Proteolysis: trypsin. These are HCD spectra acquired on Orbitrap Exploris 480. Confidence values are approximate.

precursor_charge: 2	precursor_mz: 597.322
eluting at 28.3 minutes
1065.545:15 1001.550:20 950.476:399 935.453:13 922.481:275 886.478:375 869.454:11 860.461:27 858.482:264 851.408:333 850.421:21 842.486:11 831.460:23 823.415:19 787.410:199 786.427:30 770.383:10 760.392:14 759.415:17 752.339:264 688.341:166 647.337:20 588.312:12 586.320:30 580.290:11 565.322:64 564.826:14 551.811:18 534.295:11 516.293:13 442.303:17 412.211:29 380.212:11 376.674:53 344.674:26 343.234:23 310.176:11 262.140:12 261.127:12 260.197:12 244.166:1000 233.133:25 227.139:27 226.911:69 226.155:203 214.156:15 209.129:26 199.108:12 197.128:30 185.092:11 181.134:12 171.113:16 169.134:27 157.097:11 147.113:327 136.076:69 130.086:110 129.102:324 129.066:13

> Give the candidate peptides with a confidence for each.
M(ox)LYRGDVVPK, 0.99

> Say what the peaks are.
129.102 = y1-H2O, 130.086 = y1-NH3, 136.076 = imm(Y), 147.113 = y1, 197.128 = b2-CH4SO, 226.155 = y2-H2O, 227.139 = y2-NH3, 233.133 = a2, 244.166 = y2, 261.127 = b2, 343.234 = y3, 376.674 = b6++, 442.303 = y4, 516.293 = b4-CH4SO, 565.322 = precursor-CH4SO++, 580.290 = b4, 588.312 = precursor-H2O++, 688.341 = b6-CH4SO, 752.339 = b6, 787.410 = b7-CH4SO, 823.415 = a7, 851.408 = b7, 886.478 = b8-CH4SO, 922.481 = a8, 950.476 = b8

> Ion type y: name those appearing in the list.
y1, y2, y3 and y4.